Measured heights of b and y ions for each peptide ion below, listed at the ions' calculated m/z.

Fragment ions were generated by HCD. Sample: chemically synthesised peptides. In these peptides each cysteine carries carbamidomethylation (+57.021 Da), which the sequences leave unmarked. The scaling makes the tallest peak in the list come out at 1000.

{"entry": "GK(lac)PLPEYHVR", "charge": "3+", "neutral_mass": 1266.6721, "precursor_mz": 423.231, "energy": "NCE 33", "m_z": [175.119, 206.127, 258.145, 274.187, 287.658, 352.180, 355.198, 400.706, 411.246, 429.224, 457.248, 468.282, 505.775, 574.310, 703.352, 800.405, 913.489], "intensity": [132, 14, 122, 50, 19, 9, 11, 382, 85, 4, 17, 6, 3, 317, 226, 1000, 49], "annotation": ["y1", "y3²⁺", "b2", "y2", "y4²⁺", "y5²⁺", "b3", "y6²⁺", "y3", "b7²⁺", "y7²⁺", "b4", "y8²⁺", "y4", "y5", "y6", "y7"]}

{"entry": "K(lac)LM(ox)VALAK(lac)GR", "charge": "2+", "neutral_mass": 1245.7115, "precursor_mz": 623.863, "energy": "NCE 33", "m_z": [175.119, 232.140, 314.207, 432.257, 461.243, 467.263, 503.294, 523.805, 560.311, 616.378, 631.348, 687.415, 744.432, 786.483, 815.470, 933.519, 1046.603], "intensity": [92, 151, 439, 140, 419, 34, 359, 13, 62, 481, 58, 1000, 14, 833, 15, 767, 161], "annotation": ["y1", "y2", "b2", "y3", "b3", "y8²⁺", "y4", "y9²⁺", "b4", "y5", "b5", "y6", "b6", "y7", "b7", "y8", "y9"]}

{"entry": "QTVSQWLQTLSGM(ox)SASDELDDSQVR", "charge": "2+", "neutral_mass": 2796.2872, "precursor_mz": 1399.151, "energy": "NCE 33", "m_z": [175.119, 230.114, 329.182, 416.214, 489.278, 544.273, 604.305, 719.332, 730.352, 832.416, 843.436, 961.458, 1076.485, 1163.517, 1234.555, 1321.587, 1525.643, 1612.676], "intensity": [444, 301, 135, 155, 1000, 85, 701, 196, 95, 201, 98, 602, 235, 364, 175, 376, 185, 195], "annotation": ["y1", "b2", "b3", "b4", "y4", "b5", "y5", "y6", "b6", "y7", "b7", "y8", "y9", "y10", "y11", "y12", "y14", "y15"]}

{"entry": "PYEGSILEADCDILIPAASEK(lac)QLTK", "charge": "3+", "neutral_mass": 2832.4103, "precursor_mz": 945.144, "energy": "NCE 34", "m_z": [147.113, 248.160, 261.123, 390.166, 447.187, 489.303, 534.219, 572.814, 647.304, 689.419, 760.388, 818.462, 889.430, 905.494, 960.467, 976.531, 1047.568, 1075.494, 1144.621, 1257.705, 1370.789], "intensity": [74, 57, 36, 56, 50, 46, 54, 223, 78, 103, 131, 36, 147, 120, 95, 183, 101, 81, 1000, 86, 44], "annotation": ["y1", "y2", "b2", "b3", "b4", "y4", "b5", "y10²⁺", "b6", "y5", "b7", "y6", "b8", "y7", "b9", "y8", "y9", "b10", "y10", "y11", "y12"]}

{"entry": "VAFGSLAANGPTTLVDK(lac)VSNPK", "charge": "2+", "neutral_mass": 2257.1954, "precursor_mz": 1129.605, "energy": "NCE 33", "m_z": [147.113, 171.113, 244.166, 358.208, 375.203, 445.241, 462.235, 544.309, 575.319, 646.356, 717.393, 744.425, 831.436, 859.452, 888.457, 958.520, 1071.604, 1172.652, 1370.753, 1427.774, 1541.817, 1612.854, 1683.891], "intensity": [195, 165, 800, 236, 95, 728, 125, 335, 104, 140, 101, 667, 86, 625, 104, 380, 342, 230, 648, 1000, 573, 565, 260], "annotation": ["y1", "b2", "y2", "y3", "b4", "y4", "b5", "y5", "b6", "b7", "b8", "y6", "b9", "y7", "b10", "y8", "y9", "y10", "y12", "y13", "y14", "y15", "y16"]}

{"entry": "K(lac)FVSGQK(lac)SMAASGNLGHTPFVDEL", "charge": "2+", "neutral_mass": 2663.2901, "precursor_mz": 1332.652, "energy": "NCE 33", "m_z": [348.192, 447.260, 719.361, 719.372, 820.409, 957.468, 1014.489, 1385.670, 1456.707, 1527.744, 1658.784, 1745.816], "intensity": [1000, 754, 534, 534, 276, 135, 332, 201, 202, 187, 230, 139], "annotation": ["b2", "b3", "y6", "b6", "y7", "y8", "y9", "y13", "y14", "y15", "y16", "y17"]}

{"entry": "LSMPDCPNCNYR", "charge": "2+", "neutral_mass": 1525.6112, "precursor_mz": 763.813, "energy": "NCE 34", "m_z": [175.119, 201.123, 338.182, 452.225, 612.256, 1195.462], "intensity": [1000, 316, 175, 488, 197, 190], "annotation": ["y1", "b2", "y2", "y3", "y4", "y9"]}

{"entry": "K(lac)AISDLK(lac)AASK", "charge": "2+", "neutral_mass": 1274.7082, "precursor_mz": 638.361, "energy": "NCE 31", "m_z": [147.113, 234.145, 272.160, 305.182, 376.219, 385.245, 450.755, 486.274, 538.303, 576.335, 689.419, 700.388, 804.446, 891.478, 900.504, 1004.562, 1042.578, 1075.599], "intensity": [260, 254, 1000, 104, 169, 595, 24, 64, 260, 233, 90, 81, 237, 736, 135, 663, 36, 208], "annotation": ["y1", "y2", "b2", "y3", "y4", "b3", "b7²⁺", "b8²⁺", "y10²⁺", "y5", "y6", "b6", "y7", "y8", "b7", "y9", "b9", "y10"]}

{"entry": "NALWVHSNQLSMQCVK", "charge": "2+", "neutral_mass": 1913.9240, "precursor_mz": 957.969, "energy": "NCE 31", "m_z": [147.113, 186.087, 246.181, 299.171, 406.212, 485.251, 534.270, 554.268, 584.319, 625.817, 665.311, 666.313, 691.338, 715.848, 721.378, 752.343, 755.367, 808.410, 808.887, 835.382, 865.427, 865.429, 900.948, 922.453, 993.486, 1050.512, 1107.529, 1163.596, 1194.561, 1331.620, 1381.668, 1430.688, 1509.727, 1616.767, 1729.851], "intensity": [581, 724, 582, 1000, 194, 444, 114, 188, 65, 53, 110, 484, 34, 109, 98, 457, 36, 161, 47, 28, 497, 497, 59, 18, 251, 151, 103, 77, 424, 516, 84, 283, 33, 220, 15], "annotation": ["y1", "b2", "y2", "b3", "y3", "b4", "y4", "y9²⁺", "b5", "b11²⁺", "y5", "y11²⁺", "b12²⁺", "y12²⁺", "b6", "y6", "b13²⁺", "b7", "y13²⁺", "b14²⁺", "y7", "y14²⁺", "y15²⁺", "b8", "y8", "b9", "y9", "b10", "y10", "y11", "b12", "y12", "b13", "y13", "y14"]}

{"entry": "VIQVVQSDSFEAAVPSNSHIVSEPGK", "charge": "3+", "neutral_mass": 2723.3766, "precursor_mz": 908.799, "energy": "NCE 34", "m_z": [147.113, 204.134, 213.160, 301.187, 341.218, 430.230, 440.287, 517.262, 534.278, 539.355, 577.794, 616.330, 626.320, 667.414, 675.854, 729.414, 746.891, 754.446, 866.473, 956.505, 1067.548, 1093.522, 1154.580, 1192.590, 1232.616, 1251.633, 1350.701, 1421.738, 1492.775, 1621.818], "intensity": [61, 44, 178, 340, 677, 12, 277, 76, 14, 73, 15, 113, 205, 31, 17, 64, 11, 11, 43, 17, 27, 11, 29, 22, 11, 1000, 124, 108, 68, 35], "annotation": ["y1", "y2", "b2", "y3", "b3", "y4", "b4", "y5", "y10²⁺", "b5", "y11²⁺", "y6", "y12²⁺", "b6", "y13²⁺", "y7", "y15²⁺", "b7", "y8", "b9", "y10", "y21²⁺", "y11", "y23²⁺", "b11", "y12", "y13", "y14", "y15", "y16"]}

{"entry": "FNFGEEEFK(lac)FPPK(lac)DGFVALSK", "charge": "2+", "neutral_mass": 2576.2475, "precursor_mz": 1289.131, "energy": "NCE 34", "m_z": [147.113, 234.145, 262.119, 721.424, 1133.620, 1230.673, 1377.741], "intensity": [108, 83, 205, 116, 178, 1000, 143], "annotation": ["y1", "y2", "b2", "y7", "y10", "y11", "y12"]}

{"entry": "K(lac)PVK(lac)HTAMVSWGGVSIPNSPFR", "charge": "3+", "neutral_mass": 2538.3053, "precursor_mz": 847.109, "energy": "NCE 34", "m_z": [175.119, 298.176, 359.188, 367.713, 397.245, 415.730, 418.237, 419.240, 453.756, 506.272, 519.276, 568.810, 597.361, 612.326, 620.315, 717.368, 733.877, 734.420, 762.387, 830.452, 835.467, 906.504, 917.484, 1016.552, 1037.545, 1073.574, 1121.576, 1130.595, 1136.613, 1223.645, 1316.675, 1403.707, 1409.725, 1466.746, 1502.775, 1523.767], "intensity": [58, 32, 73, 19, 132, 12, 66, 63, 203, 48, 135, 102, 37, 86, 52, 1000, 19, 60, 17, 138, 43, 130, 628, 93, 202, 286, 11, 561, 186, 126, 85, 124, 20, 11, 16, 36], "annotation": ["y1", "b2", "y6²⁺", "b5²⁺", "b3", "y7²⁺", "b6²⁺", "y3", "b7²⁺", "y4", "b8²⁺", "b9²⁺", "b4", "b10²⁺", "y5", "y6", "b12²⁺", "b5", "b13²⁺", "y7", "b6", "b7", "y8", "y9", "b8", "y10", "y20²⁺", "y11", "b9", "b10", "y12", "y13", "b11", "b12", "y14", "b13"]}